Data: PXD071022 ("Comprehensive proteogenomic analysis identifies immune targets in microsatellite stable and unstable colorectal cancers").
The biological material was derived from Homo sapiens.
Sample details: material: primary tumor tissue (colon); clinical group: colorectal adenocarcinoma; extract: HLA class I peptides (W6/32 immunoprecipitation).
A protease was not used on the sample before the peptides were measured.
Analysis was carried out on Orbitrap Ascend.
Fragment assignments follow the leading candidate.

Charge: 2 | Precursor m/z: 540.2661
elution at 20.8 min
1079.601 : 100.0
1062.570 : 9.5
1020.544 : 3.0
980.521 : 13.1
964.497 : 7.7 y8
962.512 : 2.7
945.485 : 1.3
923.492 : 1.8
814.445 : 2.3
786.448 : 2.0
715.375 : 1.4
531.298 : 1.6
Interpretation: DTAGQERFR [toss-up]